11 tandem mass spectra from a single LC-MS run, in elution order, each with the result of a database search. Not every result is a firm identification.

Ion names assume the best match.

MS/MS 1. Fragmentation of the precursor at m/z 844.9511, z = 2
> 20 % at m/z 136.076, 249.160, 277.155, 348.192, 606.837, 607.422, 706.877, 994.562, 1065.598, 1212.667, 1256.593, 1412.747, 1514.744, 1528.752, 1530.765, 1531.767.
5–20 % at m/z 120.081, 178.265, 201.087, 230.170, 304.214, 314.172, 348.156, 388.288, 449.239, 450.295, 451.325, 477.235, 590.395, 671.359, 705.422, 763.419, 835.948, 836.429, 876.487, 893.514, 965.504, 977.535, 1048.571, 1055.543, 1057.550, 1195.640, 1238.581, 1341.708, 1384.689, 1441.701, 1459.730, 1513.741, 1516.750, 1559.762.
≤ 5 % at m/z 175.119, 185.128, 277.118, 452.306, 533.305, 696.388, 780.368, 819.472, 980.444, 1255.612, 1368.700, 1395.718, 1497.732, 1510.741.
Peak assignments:
451.33 y(1) +K(+304.21)
607.42 y(2) +R
893.51 y(5) +GND
994.56 y(6) +T
1065.60 y(7) +A
533.31 y(7)++
1212.67 y(8) +F
606.84 y(8)++
1341.71 y(9) +E
671.36 y(9)++
1412.75 y(10) +A
706.88 y(10)++
763.42 y(11)++ +L
277.16 b(2) +YL
348.19 b(3) +A
477.24 b(4) +E
1238.58 b(11)
590.40 y(2)-NH3
705.42 y(3)-NH3
819.47 y(4)-NH3
876.49 y(5)-NH3
977.54 y(6)-NH3
1048.57 y(7)-NH3
1195.64 y(8)-NH3
1395.72 y(10)-NH3
249.16 a(2)
449.24 a(4)
835.95 p-H2O++
185.13 internal LA
201.09 internal AE
277.12 internal EF
314.17 internal LAE
348.16 internal AEF
120.08 immonium F
136.08 immonium Y
Leading candidate: YLAEFATGNDRK(+304.21)
Assignment confidence: secure, 99%

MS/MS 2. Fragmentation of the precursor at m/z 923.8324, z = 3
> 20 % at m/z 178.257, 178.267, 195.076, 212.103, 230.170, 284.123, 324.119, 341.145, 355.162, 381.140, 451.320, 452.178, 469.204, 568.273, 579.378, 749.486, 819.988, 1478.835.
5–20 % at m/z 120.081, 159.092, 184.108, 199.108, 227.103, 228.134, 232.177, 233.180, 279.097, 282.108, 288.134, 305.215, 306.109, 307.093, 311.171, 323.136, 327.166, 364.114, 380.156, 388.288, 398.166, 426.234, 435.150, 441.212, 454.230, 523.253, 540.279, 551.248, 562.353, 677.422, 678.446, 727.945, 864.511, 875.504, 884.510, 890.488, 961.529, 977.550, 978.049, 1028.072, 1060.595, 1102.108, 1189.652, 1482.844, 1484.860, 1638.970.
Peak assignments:
451.32 y(1) +K(+304.21)
579.38 y(2) +Q
678.45 y(3) +V
749.49 y(4) +A
864.51 y(5) +D
677.42 y(7)++ +GK(+304.21)
727.95 y(8)++ +T
1638.97 y(10) +PS
819.99 y(10)++
884.51 y(11)++ +E
977.55 y(12)++ +W
1028.07 y(13)++ +T
212.10 b(2) +NP
341.15 b(3) +E
398.17 b(4) +G
469.20 b(5) +A
568.27 b(6) +V
562.35 y(2)-NH3
875.50 y(11)-H2O++
195.08 b(2)-NH3
323.14 b(3)-H2O
324.12 b(3)-NH3
380.16 b(4)-H2O
381.14 b(4)-NH3
452.18 b(5)-NH3
551.25 b(6)-NH3
184.11 a(2)
441.21 a(5)
540.28 a(6)
199.11 internal PE-CO
227.10 internal PE
228.13 internal VQ
284.12 internal PEG
288.13 internal TW
355.16 internal PEGA
454.23 internal PEGAV
890.49 internal PSTGK(+304.21)D
120.08 immonium F
159.09 immonium W
305.22 tag ion
978.05 y(12)++ 13C
Leading candidate: NPEGAVFTWEPSTGK(+304.21)DAVQK(+304.21)
Assignment confidence: secure, 99%

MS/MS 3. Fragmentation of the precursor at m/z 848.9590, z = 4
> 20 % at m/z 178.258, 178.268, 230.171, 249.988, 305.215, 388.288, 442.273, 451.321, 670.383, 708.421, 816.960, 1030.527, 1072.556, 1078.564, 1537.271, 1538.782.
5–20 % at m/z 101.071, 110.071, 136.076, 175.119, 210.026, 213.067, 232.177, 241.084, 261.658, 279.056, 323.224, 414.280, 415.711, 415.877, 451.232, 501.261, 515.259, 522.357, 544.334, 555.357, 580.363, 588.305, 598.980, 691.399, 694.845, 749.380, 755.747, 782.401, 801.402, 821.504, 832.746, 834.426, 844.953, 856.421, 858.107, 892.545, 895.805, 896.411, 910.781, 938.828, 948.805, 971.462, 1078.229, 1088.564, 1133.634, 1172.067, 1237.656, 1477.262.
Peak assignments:
451.32 y(1) +K(+304.21)
580.36 y(2) +E
708.42 y(3) +Q
821.50 y(4) +L
892.55 y(5) +A
755.75 y(14)+++
442.27 b(1) +(+304.21)-H
555.36 b(2) +I
670.38 b(3) +D
415.71 b(4)++ +C(+57.02)
451.23 b(5)++ +A
515.26 b(6)++ +Q
749.38 b(13)+++
782.40 b(14)+++ +V
801.40 b(15)+++ +G
834.43 b(16)+++ +V
858.11 b(17)+++ +A
895.81 b(18)+++ +L
691.40 y(3)-NH3
414.28 a(1)
101.07 immonium Q
110.07 immonium H
136.08 immonium Y
305.22 tag ion
Leading candidate: (+304.21)-HIDC(+57.02)AQVYQNEK(+304.21)EVGVALQEK(+304.21) and a sodium ion in place of a proton (+21.982 Da), position not fixed by the fragments
Assignment confidence: probable, 90%

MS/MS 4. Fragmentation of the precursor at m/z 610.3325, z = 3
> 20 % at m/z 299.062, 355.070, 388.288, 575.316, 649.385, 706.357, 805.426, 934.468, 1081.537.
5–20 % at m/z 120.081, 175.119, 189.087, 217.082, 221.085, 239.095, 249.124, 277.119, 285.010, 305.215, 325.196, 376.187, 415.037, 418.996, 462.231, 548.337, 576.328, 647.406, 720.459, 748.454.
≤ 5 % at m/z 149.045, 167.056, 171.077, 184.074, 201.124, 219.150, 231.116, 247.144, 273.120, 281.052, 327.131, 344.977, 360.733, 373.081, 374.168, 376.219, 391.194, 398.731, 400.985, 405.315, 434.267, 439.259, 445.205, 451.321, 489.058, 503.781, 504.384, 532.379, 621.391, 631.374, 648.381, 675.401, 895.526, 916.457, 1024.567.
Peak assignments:
175.12 y(1) +R
391.19 y(3) +TD
462.23 y(4) +A
575.32 y(5) +L
706.36 y(6) +M
805.43 y(7) +V
934.47 y(8) +E
1081.54 y(9) +F
217.08 b(2) +TD
649.39 b(3) +K(+304.21)
325.20 b(3)++
748.45 b(4) +V
895.53 b(5) +F
1024.57 b(6) +E
273.12 y(2)-NH3
374.17 y(3)-NH3
445.21 y(4)-NH3
916.46 y(8)-H2O
631.37 b(3)-H2O
439.26 b(5)-H2O++
503.78 b(6)-H2O++
189.09 a(2)
621.39 a(3)
720.46 a(4)
219.15 internal VF-CO
231.12 internal VM
247.14 internal VF
249.12 internal FE-CO
277.12 internal FE
376.19 internal VFE
504.38 internal K(+304.21)V-CO
532.38 internal K(+304.21)V
548.34 internal DK(+304.21)
647.41 internal DK(+304.21)V
120.08 immonium F
305.22 tag ion
Leading candidate: TDK(+304.21)VFEVMLATDR
Assignment confidence: secure, 99%

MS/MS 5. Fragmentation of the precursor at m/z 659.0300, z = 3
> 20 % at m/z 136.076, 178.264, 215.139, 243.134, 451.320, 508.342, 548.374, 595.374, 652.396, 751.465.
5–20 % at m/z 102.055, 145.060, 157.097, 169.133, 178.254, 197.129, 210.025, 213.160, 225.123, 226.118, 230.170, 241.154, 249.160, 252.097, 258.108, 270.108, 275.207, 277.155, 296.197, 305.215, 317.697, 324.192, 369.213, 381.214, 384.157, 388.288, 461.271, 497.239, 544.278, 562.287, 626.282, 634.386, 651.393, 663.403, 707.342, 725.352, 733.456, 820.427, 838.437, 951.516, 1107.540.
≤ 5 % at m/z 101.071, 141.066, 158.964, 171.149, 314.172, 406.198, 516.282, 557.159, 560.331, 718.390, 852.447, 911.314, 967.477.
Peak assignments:
451.32 y(1) +K(+304.21)
508.34 y(2) +G
595.37 y(3) +S
652.40 y(4) +G
751.47 y(5) +V
243.13 b(2) +EL
562.29 b(5) +VGY
725.35 b(6) +Y
838.44 b(7) +I
967.48 b(8) +E
634.39 y(4)-H2O
317.70 y(4)-H2O++
733.46 y(5)-H2O
225.12 b(2)-H2O
324.19 b(3)-H2O
381.21 b(4)-H2O
544.28 b(5)-H2O
707.34 b(6)-H2O
820.43 b(7)-H2O
1107.54 b(10)-H2O
102.06 a(1)
215.14 a(2)
145.06 internal GS
157.10 internal VG
213.16 internal LV
249.16 internal YI-CO
277.16 internal YI
314.17 internal IEA
384.16 internal GYY
406.20 internal YIE
497.24 internal GYYI
136.08 immonium Y
305.22 tag ion
Leading candidate: ELVGYYIEASVVGSGK(+304.21)
Assignment confidence: secure, 99%

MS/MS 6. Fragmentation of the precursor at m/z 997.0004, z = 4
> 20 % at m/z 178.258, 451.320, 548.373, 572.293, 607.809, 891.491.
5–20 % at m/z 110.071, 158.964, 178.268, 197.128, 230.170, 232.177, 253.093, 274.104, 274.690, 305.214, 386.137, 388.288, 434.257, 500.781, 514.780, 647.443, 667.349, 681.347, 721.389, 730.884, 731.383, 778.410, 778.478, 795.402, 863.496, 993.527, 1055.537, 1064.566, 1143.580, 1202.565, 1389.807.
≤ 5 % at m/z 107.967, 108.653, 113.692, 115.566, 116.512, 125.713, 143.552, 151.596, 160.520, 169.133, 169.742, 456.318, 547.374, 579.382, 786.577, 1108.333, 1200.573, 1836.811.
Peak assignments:
451.32 y(1) +K(+304.21)
548.37 y(2) +P
274.69 y(2)++
647.44 y(3) +V
778.48 y(4) +M
434.26 b(1) +(+304.21)-E
721.39 b(3) +WT
778.41 b(4) +G
891.49 b(5) +L
514.78 b(6)++ +H
1143.58 b(7) +D
572.29 b(7)++
607.81 b(8)++ +A
681.35 b(9)++ +F
730.88 b(10)++ +V
795.40 b(11)++ +E
863.50 a(5)
169.13 internal VP-CO
197.13 internal VP
253.09 internal HD
110.07 immonium H
305.21 tag ion
731.38 b(10)++ 13C
Leading candidate: (+304.21)-EWTGLHDAFVETEDFK(+304.21)GSDDGC(+57.02)TMVPK(+304.21) via the M+1 peak
Assignment confidence: secure, 99%

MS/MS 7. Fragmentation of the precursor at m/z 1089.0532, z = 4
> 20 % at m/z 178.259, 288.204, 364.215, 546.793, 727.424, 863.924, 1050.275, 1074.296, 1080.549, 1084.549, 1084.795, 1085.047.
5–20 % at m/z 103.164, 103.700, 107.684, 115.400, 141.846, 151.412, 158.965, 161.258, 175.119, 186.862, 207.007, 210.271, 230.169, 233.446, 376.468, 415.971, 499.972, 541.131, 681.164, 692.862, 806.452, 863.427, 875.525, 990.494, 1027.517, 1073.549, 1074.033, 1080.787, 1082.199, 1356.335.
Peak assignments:
175.12 y(1) +R
288.20 y(2) +L
727.42 y(6)
364.22 y(6)++
692.86 y(13)++
546.79 b(8)++
863.43 b(13)++
1080.55 y(10)-NH3
806.45 b(5)-NH3
1084.55 p-NH3++++
863.92 b(13)++ 13C
1084.80 p-NH3++++ 13C
1085.05 p-NH3++++ 13C2
Leading candidate: (+304.21)-SGFARPGDLEFEDFSQVINRVPSDSSLGTPDGRPELR via the M+1 peak
Assignment confidence: uncertain, 40%
Alternative assignments: (+304.21)-SGFARPGDLEFEDFSQVIN(+0.98)RVPSDSSLGTPDGRPELR (outside chance, 20%)
The extra dalton could be deamidation or an isotope peak.

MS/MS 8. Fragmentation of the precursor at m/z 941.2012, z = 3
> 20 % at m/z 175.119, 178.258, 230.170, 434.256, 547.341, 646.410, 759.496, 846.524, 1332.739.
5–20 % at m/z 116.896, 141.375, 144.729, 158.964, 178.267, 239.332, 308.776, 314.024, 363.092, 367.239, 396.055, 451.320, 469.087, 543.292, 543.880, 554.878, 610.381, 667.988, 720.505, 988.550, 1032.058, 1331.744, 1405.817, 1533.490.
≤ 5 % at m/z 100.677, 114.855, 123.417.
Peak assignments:
175.12 y(1) +R
720.51 y(3) +LK(+304.21)
1032.06 y(16)++
434.26 b(1) +(+304.21)-E
547.34 b(2) +I
646.41 b(3) +V
759.50 b(4) +I
846.52 b(5) +S
1331.74 y(8)-NH3
1332.74 y(8)-NH3 13C
Leading candidate: (+304.21)-EIVISPASDTVGELEQQ(+0.98)LK(+304.21)R
Assignment confidence: uncertain, 50%
Alternative assignments: (+304.21)-EIVISPASDTVGELEQ(+0.98)QLK(+304.21)R (outside chance, 35%)
The fragments leave the site open.

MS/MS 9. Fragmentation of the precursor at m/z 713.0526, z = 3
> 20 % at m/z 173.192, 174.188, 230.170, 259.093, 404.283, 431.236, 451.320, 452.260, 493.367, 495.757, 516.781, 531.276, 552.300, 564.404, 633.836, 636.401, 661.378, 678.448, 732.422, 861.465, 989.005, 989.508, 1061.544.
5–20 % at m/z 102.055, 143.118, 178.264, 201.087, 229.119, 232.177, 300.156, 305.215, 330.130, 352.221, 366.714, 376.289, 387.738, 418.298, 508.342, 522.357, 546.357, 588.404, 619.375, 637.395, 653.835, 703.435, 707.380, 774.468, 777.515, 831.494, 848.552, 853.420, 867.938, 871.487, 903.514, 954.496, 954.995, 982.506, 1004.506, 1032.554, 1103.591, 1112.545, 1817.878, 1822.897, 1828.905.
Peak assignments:
451.32 y(1) +K(+304.21)
508.34 y(2) +G
637.40 y(3) +E
871.49 y(5) +SF
653.84 y(9)++
404.28 b(1) +(+304.21)-V
831.49 b(5)
619.38 y(3)-H2O
376.29 a(1)
707.38 p-NH3+++
102.06 immonium E
305.22 tag ion
Leading candidate: (+304.21)-VQGLEQAVDSFEGK(+304.21) and a sodium ion in place of a proton (+21.982 Da), position not fixed by the fragments
Assignment confidence: uncertain, 40%

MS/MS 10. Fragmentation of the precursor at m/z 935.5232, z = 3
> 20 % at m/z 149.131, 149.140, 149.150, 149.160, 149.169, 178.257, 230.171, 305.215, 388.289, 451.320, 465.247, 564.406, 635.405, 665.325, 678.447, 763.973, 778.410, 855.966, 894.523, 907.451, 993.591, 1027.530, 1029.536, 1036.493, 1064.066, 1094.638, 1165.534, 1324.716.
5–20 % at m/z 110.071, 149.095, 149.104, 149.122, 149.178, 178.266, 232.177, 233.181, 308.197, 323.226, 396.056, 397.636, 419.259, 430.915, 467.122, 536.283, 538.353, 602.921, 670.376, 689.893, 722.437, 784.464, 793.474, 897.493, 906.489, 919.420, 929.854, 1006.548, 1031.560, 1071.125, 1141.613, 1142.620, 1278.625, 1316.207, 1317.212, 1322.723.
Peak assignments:
451.32 y(1) +K(+304.21)
564.41 y(2) +L
678.45 y(3) +N
793.47 y(4) +N(+0.98)
894.52 y(5) +T
993.59 y(6) +V
1094.64 y(7) +T
763.97 y(8)++ +K(+304.21)
465.25 b(1) +(+304.21)-C(+57.02)
536.28 b(2) +A
665.33 b(3) +E
778.41 b(4) +L
907.45 b(5) +E
1036.49 b(6) +E
1165.53 b(7) +E
1278.63 b(8) +L
855.97 b(9)++ +K(+304.21)
906.49 b(10)++ +T
1006.55 b(12)++ +VT
1064.07 b(13)++ +N(+0.98)
929.85 p-NH3+++
305.22 tag ion
Leading candidate: (+304.21)-C(+57.02)AELEEELK(+304.21)TVTN(+0.98)NLK(+304.21)
Assignment confidence: secure, 99%

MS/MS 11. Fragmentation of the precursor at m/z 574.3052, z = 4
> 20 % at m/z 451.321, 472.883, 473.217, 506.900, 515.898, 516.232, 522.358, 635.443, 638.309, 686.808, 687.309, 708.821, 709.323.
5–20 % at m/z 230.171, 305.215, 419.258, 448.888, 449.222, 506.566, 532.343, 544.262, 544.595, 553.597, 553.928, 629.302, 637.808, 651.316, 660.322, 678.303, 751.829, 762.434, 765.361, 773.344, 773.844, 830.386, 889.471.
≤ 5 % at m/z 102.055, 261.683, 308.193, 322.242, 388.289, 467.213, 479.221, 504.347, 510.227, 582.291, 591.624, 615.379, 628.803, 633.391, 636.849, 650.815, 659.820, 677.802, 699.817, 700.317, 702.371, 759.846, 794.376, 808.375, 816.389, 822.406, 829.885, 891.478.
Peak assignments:
451.32 y(1) +K(+304.21)
522.36 y(2) +A
261.68 y(2)++
635.44 y(3) +I
419.26 b(1) +(+304.21)-N
532.34 b(2) +L
633.39 b(3) +T
762.43 b(4) +E
891.48 b(5) +E
822.41 y(12)-H2O++
615.38 b(3)-H2O
504.35 a(2)
102.06 immonium E
305.22 tag ion
Leading candidate: (+304.21)-NLTEEM(+15.99)AGLDENIAK(+304.21), carrying a sodium ion in place of a proton (+21.982 Da) at an undetermined site
Assignment confidence: probable, 90%

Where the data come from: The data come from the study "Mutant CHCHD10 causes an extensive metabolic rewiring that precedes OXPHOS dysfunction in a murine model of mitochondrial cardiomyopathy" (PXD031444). Sample source (organism): Mus musculus. Recorded for this sample: material: heart. Cleaved with trypsin. Instrument used: Orbitrap Fusion Lumos. Fragmentation used: HCD.